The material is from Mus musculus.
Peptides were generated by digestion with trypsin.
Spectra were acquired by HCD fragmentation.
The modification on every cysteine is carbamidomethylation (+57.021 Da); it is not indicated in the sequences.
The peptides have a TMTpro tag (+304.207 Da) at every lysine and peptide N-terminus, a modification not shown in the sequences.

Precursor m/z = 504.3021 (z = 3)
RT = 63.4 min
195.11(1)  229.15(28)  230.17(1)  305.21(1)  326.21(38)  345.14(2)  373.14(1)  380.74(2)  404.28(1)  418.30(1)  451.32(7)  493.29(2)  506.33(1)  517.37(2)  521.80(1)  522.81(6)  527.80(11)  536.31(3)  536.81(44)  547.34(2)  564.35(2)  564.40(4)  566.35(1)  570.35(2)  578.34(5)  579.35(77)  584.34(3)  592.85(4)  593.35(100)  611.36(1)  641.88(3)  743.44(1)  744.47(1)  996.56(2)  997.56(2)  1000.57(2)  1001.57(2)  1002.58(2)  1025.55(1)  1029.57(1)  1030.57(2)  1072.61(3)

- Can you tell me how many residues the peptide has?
  Its length is 12 residues.

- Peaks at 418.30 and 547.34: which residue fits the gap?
  A difference of 129.04 is observed; it matches glutamate (E), residue mass 129.04.

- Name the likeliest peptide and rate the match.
  IEGRPGASLPPL - 0.99

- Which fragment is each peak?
  internal-PP = 195.11; y2 = 229.15; cleaved tag = 305.21; y3 = 326.21; b4(2+) = 380.74; b1 = 418.30; b7(2+) = 493.29; b8-H2O(2+) = 527.80; b8(2+) = 536.81; b2 = 547.34; y6-H2O = 579.35; b9-H2O(2+) = 584.34; b9(2+) = 593.35; b10(2+) = 641.88; b4-NH3 = 743.44; b8 = 1072.61

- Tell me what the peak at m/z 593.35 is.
  m/z 593.35 is assigned as b9(2+), that is, the first 9 residues (IEGRPGASL), charge 2+.

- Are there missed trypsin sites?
  Missed sites: 0.